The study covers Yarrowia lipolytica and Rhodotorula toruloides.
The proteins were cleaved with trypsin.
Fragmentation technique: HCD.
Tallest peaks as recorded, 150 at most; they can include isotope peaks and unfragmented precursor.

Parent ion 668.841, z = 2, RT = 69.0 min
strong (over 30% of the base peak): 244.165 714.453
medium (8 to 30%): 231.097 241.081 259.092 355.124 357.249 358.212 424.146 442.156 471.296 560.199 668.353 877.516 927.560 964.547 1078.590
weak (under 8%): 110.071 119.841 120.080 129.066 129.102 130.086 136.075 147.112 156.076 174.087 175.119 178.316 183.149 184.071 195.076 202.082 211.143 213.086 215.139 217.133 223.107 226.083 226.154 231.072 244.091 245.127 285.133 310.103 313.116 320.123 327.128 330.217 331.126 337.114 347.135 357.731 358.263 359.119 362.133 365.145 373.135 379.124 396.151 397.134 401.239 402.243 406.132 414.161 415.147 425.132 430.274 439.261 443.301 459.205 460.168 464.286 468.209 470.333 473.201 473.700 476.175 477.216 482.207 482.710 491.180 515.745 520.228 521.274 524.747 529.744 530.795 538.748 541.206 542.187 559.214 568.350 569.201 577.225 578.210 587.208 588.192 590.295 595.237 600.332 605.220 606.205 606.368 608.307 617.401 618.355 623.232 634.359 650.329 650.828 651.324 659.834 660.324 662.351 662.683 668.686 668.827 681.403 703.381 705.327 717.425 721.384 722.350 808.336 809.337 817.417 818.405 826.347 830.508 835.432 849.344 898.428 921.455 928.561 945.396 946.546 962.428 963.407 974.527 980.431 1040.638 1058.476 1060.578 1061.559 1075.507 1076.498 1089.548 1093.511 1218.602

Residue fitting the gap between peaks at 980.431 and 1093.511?
The interval measures 113.080 and matches leucine or isoleucine (L/I), residue mass 113.084.

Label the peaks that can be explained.
147.112 = y1 | 244.165 = y2 | 357.249 = y3 | 470.333 = y4 | 617.401 = y5 | 714.453 = y6 | 357.731 = y6++ | 877.516 = y7 | 439.261 = y7++ | 964.547 = y8 | 1078.590 = y9 | 259.092 = b2 | 373.135 = b3 | 460.168 = b4 | 623.232 = b5 | 980.431 = b8 | 1093.511 = b9 | 129.102 = y1-H2O | 130.086 = y1-NH3 | 226.154 = y2-H2O | 946.546 = y8-H2O | 1060.578 = y9-H2O | 1061.559 = y9-NH3 | 530.795 = y9-H2O++ | 241.081 = b2-H2O | 355.124 = b3-H2O | 442.156 = b4-H2O | 605.220 = b5-H2O | 606.205 = b5-NH3 | 849.344 = b7-H2O | 962.428 = b8-H2O | 963.407 = b8-NH3 | 1075.507 = b9-H2O | 1076.498 = b9-NH3 | 231.097 = a2 | 595.237 = a5 | 659.834 = prec-H2O++ | 660.324 = prec-NH3++ | 174.087 = internal NS-CO | 183.149 = internal LP-CO | 184.071 = internal NS-H2O | 202.082 = internal NS | 211.143 = internal LP | 217.133 = internal PF-CO | 226.083 = internal EN-H2O | 244.091 = internal EN | 245.127 = internal PF | 313.116 = internal ENS-H2O | 331.126 = internal ENS | 347.135 = internal NSY-H2O | 358.212 = internal PFL | 365.145 = internal NSY | 471.296 = internal PFLL | 521.274 = internal YPFL | 568.350 = internal PFLLP | 120.080 = F immonium | 136.075 = Y immonium

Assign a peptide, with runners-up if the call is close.
EENSYPFLLPK, 0.99

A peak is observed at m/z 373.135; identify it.
m/z 373.135 is labelled b3, which refers to the first 3 residues (EEN), charge 1+.

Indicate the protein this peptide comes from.
ubiquitinyl hydrolase 1 (Rt10032_c08g3463, A0A511KHV7, Rhodotorula toruloides), residues 982 to 992; number of other genes with the same peptide: 3.